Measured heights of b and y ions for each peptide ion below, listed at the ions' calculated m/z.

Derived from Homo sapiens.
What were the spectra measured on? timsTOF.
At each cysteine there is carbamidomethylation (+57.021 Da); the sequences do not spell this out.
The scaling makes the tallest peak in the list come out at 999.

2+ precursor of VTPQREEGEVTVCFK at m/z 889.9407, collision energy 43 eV
- picco 454.212 int. 155 = y3
- picco 553.280 int. 947 = y4
- picco 654.328 int. 999 = y5
- picco 840.421 int. 810 = b7
- picco 1026.485 int. 448 = b9
- picco 1197.546 int. 190 = y10
- picco 1226.601 int. 396 = b11

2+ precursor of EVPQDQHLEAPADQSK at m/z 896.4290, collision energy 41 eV
- picco 477.230 int. 656 = y4
- picco 645.320 int. 999 = y6
- picco 716.357 int. 441 = y7
- picco 834.374 int. 519 = b7
- picco 845.400 int. 196 = y8
- picco 947.458 int. 598 = b8
- picco 958.484 int. 558 = y9
- picco 1095.543 int. 588 = y10
- picco 1147.538 int. 264 = b10
- picco 1338.628 int. 568 = y12

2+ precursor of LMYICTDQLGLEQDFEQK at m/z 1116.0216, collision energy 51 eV
- picco 245.132 int. 457 = b2
- picco 408.195 int. 547 = b3
- picco 521.279 int. 581 = b4
- picco 551.282 int. 361 = y4
- picco 666.309 int. 282 = y5
- picco 681.310 int. 615 = b5
- picco 794.368 int. 135 = y6
- picco 897.384 int. 220 = b7
- picco 923.411 int. 457 = y7
- picco 1036.495 int. 999 = y8
- picco 1093.516 int. 395 = y9
- picco 1138.527 int. 271 = b9
- picco 1206.600 int. 119 = y10

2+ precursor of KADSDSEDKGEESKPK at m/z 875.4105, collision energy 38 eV
- picco 244.166 int. 999 = y2
- picco 517.225 int. 401 = b5
- picco 604.257 int. 901 = b6
- picco 733.300 int. 598 = b7
- picco 848.327 int. 627 = b8
- picco 902.494 int. 450 = y8

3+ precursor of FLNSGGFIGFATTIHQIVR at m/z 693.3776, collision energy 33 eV
- picco 375.203 int. 177 = b3
- picco 433.764 int. 999 = y7^2
- picco 515.330 int. 319 = y4
- picco 519.806 int. 900 = y9^2
- picco 576.278 int. 645 = b6
- picco 621.851 int. 730 = y11^2
- picco 652.389 int. 453 = y5
- picco 678.393 int. 539 = y12^2
- picco 723.346 int. 460 = b7
- picco 751.928 int. 432 = y13^2
- picco 765.473 int. 390 = y6
- picco 780.438 int. 864 = y14^2
- picco 808.949 int. 361 = y15^2
- picco 852.465 int. 687 = y16^2
- picco 866.521 int. 673 = y7
- picco 909.487 int. 510 = y17^2
- picco 967.568 int. 184 = y8
- picco 1038.605 int. 617 = y9
- picco 1242.695 int. 177 = y11
- picco 1355.779 int. 559 = y12

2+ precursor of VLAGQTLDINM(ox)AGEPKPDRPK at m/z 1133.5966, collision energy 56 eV
- picco 400.267 int. 505 = y3
- picco 469.277 int. 999 = b5
- picco 612.346 int. 538 = y5
- picco 683.409 int. 274 = b7
- picco 798.436 int. 746 = b8
- picco 837.494 int. 823 = y7
- picco 911.520 int. 845 = b9
- picco 1468.758 int. 318 = y13

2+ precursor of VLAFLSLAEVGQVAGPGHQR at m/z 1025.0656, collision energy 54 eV
- picco 213.160 int. 233 = b2
- picco 284.197 int. 862 = b3
- picco 431.265 int. 417 = b4
- picco 594.311 int. 999 = y5
- picco 631.381 int. 329 = b6
- picco 651.332 int. 363 = y6
- picco 722.369 int. 534 = y7
- picco 744.465 int. 226 = b7
- picco 815.503 int. 691 = b8
- picco 821.438 int. 342 = y8
- picco 944.545 int. 144 = b9
- picco 949.496 int. 233 = y9
- picco 1006.518 int. 588 = y10
- picco 1043.614 int. 349 = b10
- picco 1105.586 int. 547 = y11
- picco 1234.629 int. 370 = y12
- picco 1305.666 int. 581 = y13
- picco 1505.782 int. 192 = y15
- picco 1618.866 int. 89 = y16

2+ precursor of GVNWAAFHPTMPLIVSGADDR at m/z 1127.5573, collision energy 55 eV
- picco 290.146 int. 815 = y2
- picco 457.219 int. 782 = b4
- picco 528.257 int. 293 = b5
- picco 533.231 int. 543 = y5
- picco 599.294 int. 825 = b6
- picco 620.263 int. 858 = y6
- picco 719.332 int. 489 = y7
- picco 746.362 int. 999 = b7
- picco 832.416 int. 684 = y8
- picco 883.421 int. 890 = b8
- picco 980.474 int. 749 = b9
- picco 1042.553 int. 619 = y10
- picco 1081.521 int. 489 = b10
- picco 1173.593 int. 717 = y11
- picco 1371.694 int. 348 = y13
- picco 1508.753 int. 532 = y14
- picco 1535.783 int. 98 = b14